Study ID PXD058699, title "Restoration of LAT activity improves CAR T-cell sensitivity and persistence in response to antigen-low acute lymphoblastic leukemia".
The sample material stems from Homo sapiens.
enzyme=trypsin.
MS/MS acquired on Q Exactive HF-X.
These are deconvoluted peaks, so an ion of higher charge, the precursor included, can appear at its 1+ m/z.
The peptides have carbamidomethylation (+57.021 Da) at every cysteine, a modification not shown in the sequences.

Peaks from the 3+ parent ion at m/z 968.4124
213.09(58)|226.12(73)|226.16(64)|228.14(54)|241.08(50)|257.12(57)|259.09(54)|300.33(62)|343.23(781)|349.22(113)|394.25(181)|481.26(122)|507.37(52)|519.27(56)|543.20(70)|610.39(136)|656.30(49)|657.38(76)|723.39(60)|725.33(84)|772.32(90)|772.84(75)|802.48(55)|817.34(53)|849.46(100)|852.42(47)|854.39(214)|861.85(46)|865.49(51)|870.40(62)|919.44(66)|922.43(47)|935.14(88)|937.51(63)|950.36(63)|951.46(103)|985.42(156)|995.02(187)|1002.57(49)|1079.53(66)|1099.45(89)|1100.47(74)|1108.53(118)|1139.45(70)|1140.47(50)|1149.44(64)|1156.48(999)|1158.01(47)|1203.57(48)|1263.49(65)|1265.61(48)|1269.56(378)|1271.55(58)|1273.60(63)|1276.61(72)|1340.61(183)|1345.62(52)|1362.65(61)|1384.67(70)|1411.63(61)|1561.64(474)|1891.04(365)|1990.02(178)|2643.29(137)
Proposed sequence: KPPAPPS(ph)PVQS(ph)QS(ph)PSTNWS(ph)PAVPVK
Assignment confidence: 85%
Other possibilities: something else (15%)
Modified residues: phosphorylation on S7, phosphorylation on S11, phosphorylation on S13 and phosphorylation on S19
Formula: C117H187N31O47P4
Mass error: +0.3 ppm
Backbone bonds with an ion: 9 of 24
Source protein: Serine/arginine repetitive matrix protein 1 (SRRM1, Q8IYB3)
Organism: Homo sapiens
Fragment assignments: 343.23 = y3; 394.25 = b4; 610.39 = y6; 951.46 = b9; 657.38 = b7-H3PO4; 1276.61 = b12-H3PO4; 1079.53 = b10; 226.16 = b2; 1149.44 = y19-H2O²⁺; 1362.65 = y12; 1345.62 = y12-NH3; 865.49 = y8-H3PO4; 1265.61 = y11; 852.42 = b8